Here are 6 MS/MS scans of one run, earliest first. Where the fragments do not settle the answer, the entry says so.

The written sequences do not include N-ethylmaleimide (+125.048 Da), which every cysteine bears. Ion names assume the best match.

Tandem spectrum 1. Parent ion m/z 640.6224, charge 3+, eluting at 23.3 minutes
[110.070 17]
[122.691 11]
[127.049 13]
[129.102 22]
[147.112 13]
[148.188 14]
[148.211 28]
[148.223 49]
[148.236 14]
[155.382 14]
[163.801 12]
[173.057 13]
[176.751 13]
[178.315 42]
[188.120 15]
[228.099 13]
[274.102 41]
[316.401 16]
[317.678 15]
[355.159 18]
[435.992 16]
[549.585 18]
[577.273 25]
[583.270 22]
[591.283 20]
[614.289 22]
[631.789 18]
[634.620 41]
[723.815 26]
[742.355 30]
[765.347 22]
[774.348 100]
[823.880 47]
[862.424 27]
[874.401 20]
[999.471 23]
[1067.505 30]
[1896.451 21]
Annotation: 147.11: y1 +K | 862.42: y9 | 999.47: y10 +H | 723.82: y13(2+) +M(ox)HY | 774.35: y14(2+) +T | 823.88: y15(2+) +V | 874.40: y16(2+) +T | 583.27: y16(3+) | 173.06: b2 +GD | 274.10: b3 +T | 129.10: y1-18 | 765.35: y14-18(2+) | 355.16: b4-18 | 634.62: p-18(3+) | 110.07: imm H
Possible identities:
1. GDTVTM(ox)HYHGTLASN(deam)GNK (tentative)
2. GDTVTM(ox)HYHGTLASNGN(deam)K (speculative)
3. GDTVTMH(ox)YHGTLASN(deam)GNK (speculative)
The site of the modification is ambiguous.

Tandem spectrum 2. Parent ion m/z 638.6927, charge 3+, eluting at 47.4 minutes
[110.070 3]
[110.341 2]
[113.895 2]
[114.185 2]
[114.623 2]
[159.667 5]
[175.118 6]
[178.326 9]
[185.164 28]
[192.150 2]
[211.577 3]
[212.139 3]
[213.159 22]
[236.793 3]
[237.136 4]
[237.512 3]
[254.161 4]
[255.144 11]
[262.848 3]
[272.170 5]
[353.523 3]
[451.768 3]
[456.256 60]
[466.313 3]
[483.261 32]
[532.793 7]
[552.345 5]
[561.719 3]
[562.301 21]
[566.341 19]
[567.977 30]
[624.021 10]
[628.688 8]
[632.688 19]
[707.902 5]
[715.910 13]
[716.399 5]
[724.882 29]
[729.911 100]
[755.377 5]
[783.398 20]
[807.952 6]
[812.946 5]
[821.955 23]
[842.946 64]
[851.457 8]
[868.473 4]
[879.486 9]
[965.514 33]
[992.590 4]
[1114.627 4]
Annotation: 175.12: y1 +R | 272.17: y2 +P | 456.26: y4 +PS | 783.40: y7 +PTE | 724.88: y13(2+) | 851.46: y15(2+) +PR | 567.98: y15(3+) | 213.16: b2 +VI | 466.31: b4 +PR | 566.34: b10(2+) | 729.91: b13(2+) +PTE | 821.96: b15(2+) +PS | 254.16: y2-18 | 255.14: y2-17 | 842.95: y15-17(2+) | 812.95: b15-18(2+) | 185.16: a2 | 632.69: p-18(3+)
Possible identities:
1. VIPRPGQLNRPTEPSPR (good)
PTMs: none | Error: -1.7 ppm

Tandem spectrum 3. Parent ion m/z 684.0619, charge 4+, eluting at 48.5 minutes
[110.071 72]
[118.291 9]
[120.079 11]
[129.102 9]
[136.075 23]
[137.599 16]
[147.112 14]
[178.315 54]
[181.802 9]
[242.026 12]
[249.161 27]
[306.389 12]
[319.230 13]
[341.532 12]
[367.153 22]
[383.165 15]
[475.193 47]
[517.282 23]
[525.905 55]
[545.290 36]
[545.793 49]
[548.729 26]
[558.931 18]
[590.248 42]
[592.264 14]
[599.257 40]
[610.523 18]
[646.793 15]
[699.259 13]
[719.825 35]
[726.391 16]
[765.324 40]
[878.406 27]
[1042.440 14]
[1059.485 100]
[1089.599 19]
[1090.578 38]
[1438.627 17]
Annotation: 1059.49: y9 | 367.15: b7(2+) | 475.19: b9(2+) +TD | 548.73: b10(2+) +F | 599.26: b11(2+) +T | 1438.63: b13 +IQ | 719.83: b13(2+) | 525.91: b14(3+) +H | 558.93: b15(3+) +V | 1042.44: y9-17 | 590.25: b11-18(2+) | 646.79: b12-18(2+) | 110.07: imm H | 120.08: imm F | 136.08: imm Y
Possible identities:
1. SGQHHADTDFTIQHVPSADEHQLY (good)
PTMs: none | Error: -1.1 ppm

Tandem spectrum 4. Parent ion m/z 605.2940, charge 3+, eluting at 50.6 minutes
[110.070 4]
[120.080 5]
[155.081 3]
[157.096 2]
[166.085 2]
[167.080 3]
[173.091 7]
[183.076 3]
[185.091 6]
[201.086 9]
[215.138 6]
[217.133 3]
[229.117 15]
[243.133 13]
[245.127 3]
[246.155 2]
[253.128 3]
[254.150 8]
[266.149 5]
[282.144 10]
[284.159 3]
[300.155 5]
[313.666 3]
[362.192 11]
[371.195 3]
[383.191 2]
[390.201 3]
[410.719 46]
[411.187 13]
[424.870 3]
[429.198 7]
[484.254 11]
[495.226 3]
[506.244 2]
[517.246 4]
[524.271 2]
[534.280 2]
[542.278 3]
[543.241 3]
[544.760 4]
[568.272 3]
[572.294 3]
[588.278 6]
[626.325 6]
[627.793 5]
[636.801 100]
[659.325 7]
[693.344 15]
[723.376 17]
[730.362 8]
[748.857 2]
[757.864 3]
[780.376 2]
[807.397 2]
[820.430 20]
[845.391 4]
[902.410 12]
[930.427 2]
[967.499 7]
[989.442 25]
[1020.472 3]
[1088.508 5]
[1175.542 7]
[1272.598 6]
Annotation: 253.13: y2 +PH | 572.29: y4 +YR | 659.33: y5 +S | 730.36: y6 +A | 845.39: y7 +D | 902.41: y8 +G | 989.44: y9 +S | 495.23: y9(2+) | 1088.51: y10 +V | 544.76: y10(2+) | 1175.54: y11 +S | 588.28: y11(2+) | 1272.60: y12 +P | 636.80: y12(2+) | 693.34: y13(2+) +I | 757.86: y14(2+) +E | 807.40: y15(2+) +V | 201.09: b2 +EA | 300.16: b3 +V | 429.20: b4 +E | 542.28: b5 +I | 627.79: y12-18(2+) | 748.86: y14-18(2+) | 183.08: b2-18 | 282.14: b3-18 | 411.19: b4-18 | 524.27: b5-18 | 173.09: a2 | 157.10: int PS-28 | 167.08: int PS-18 | 185.09: int PS | 215.14: int EI-28 | 229.12: int VE | 243.13: int EI | 266.15: int PSV-18 | 284.16: int PSV | 371.20: int PSVS | 543.24: int PSVSGD | 110.07: imm H
Possible identities:
1. EAVEIPSVSGDASYRPH (firm)
PTMs: none | Error: -2.2 ppm

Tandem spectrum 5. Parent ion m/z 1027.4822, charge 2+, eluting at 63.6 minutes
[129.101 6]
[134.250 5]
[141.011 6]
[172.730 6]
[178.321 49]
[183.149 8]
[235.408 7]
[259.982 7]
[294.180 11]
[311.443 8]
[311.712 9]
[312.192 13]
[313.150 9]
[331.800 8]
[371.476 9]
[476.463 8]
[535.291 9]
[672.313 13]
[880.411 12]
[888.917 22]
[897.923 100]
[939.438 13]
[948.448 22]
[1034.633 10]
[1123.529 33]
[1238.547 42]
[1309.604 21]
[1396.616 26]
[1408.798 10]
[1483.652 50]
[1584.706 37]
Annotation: 880.41: y8 | 1123.53: y11 +GSV | 1238.55: y12 +N(deam) | 1309.60: y13 +A | 1396.62: y14 +S | 1483.65: y15 +S | 1584.71: y16 +T | 897.92: y18(2+) +PL | 948.45: y19(2+) +T | 129.10: y1-18 | 888.92: y18-18(2+) | 939.44: y19-18(2+) | 294.18: int TPL-18 | 312.19: int TPL
Possible identities:
1. ASTPLTSSAN(deam)GSVEDLSSMAK (good)
PTMs: deamidation on N10 | Error: -1.1 ppm

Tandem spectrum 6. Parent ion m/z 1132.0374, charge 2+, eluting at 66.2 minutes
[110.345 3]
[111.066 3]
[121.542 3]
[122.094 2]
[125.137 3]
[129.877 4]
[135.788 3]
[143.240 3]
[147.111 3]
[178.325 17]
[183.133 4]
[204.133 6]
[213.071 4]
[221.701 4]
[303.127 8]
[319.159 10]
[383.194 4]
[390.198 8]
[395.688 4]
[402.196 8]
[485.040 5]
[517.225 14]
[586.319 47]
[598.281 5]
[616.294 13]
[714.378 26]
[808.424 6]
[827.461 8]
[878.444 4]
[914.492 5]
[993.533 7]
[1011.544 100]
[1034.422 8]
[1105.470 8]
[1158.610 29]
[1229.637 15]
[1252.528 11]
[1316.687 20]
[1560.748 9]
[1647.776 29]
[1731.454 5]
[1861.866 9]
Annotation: 147.11: y1 +K | 204.13: y2 +G | 319.16: y3 +N(deam) | 390.20: y4 +A | 586.32: y6 +PV | 714.38: y8 +GA | 827.46: y9 +L | 914.49: y10 +S | 1011.54: y11 +P | 1158.61: y12 +F | 1229.64: y13 +A | 1316.69: y14 +S | 1560.75: y16 +DE | 1647.78: y17 +S | 1861.87: y19 +DV | 303.13: b3 +SSQ | 402.20: b4 +V | 517.23: b5 +D | 616.29: b6 +V | 1034.42: b10 | 1105.47: b11 +A | 1252.53: b12 +F | 993.53: y11-18 | 598.28: b6-18
Possible identities:
1. SSQVDVSDESAFPSLGAPVAN(deam)GK (firm)
PTMs: deamidation on N21 | Error: -2.2 ppm

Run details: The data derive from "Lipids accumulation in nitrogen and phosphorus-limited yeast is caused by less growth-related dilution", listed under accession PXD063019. The study covers Yarrowia lipolytica and Rhodotorula toruloides. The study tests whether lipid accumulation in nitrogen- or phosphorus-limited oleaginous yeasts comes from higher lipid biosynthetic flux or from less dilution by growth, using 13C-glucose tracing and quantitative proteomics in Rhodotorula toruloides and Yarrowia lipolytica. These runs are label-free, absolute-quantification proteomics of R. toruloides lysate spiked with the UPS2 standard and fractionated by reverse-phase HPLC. Conditions of this sample: strain: IFO0880; material: cells; method: label-free data-dependent acquisition, Orbitrap Fusion Lumos. Digestion was done with trypsin. MS2 fragmentation method: HCD.